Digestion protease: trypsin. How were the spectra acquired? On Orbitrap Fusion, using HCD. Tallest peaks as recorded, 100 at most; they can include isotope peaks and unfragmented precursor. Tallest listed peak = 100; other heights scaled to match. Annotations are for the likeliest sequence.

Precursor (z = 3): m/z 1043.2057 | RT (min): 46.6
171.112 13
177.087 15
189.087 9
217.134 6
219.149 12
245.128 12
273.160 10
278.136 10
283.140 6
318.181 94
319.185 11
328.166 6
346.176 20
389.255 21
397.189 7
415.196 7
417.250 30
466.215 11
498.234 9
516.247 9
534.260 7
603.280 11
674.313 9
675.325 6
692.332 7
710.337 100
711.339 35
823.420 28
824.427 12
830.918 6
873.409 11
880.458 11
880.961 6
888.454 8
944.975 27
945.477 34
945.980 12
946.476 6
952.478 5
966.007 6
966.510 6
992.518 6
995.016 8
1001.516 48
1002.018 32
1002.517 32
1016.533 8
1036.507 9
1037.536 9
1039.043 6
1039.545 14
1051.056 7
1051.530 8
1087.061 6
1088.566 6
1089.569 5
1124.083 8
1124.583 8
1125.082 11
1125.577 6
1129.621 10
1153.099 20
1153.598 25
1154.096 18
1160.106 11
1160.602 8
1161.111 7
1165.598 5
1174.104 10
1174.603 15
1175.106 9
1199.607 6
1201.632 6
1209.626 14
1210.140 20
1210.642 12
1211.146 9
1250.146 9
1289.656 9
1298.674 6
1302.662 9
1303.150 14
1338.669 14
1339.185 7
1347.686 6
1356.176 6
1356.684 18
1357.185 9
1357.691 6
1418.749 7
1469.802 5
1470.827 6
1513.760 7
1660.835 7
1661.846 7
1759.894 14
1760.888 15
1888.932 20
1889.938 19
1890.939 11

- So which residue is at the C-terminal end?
  Alanine, written A.

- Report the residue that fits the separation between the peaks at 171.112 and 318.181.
  Observed 147.069, residue mass 147.068, matched to phenylalanine (F).

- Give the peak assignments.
  177.087 y2, 278.136 y3, 466.215 y5, 710.337 y7, 823.420 y8, 1051.530 y10, 1356.176 y26++, 171.112 b2, 318.181 b3, 417.250 b4, 1036.507 b10, 1289.656 b13, 1039.043 b20++, 1088.566 b21++, 1153.099 b22++, 1209.626 b23++, 692.332 y7-H2O, 1347.686 y26-NH3++, 389.255 a4, 1037.536 precursor-NH3+++, 189.087 int TS, 217.134 int PF-CO, 245.128 int PF, 283.140 int PNA, 328.166 int PFT-H2O, 346.176 int PFT, 534.260 int PFTST, 319.185 b3 iso1, 711.339 y7 iso1, 824.427 y8 iso1, 1039.545 b20++ iso1, 1153.598 b22++ iso1, 1154.096 b22++ iso2, 1356.684 y26++ iso1, 1357.185 y26++ iso2, 1357.691 y26++ iso3

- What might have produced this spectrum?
  AVFVPNASYSGPVKPSLSQFVELPFTSTSA
Estimated confidence: 99%

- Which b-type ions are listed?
  b2, b3, b4, b10, b13, b20, b21, b22 and b23.

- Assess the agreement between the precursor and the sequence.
  That is an error of +1.2 ppm, since the calculated m/z is 1043.2044.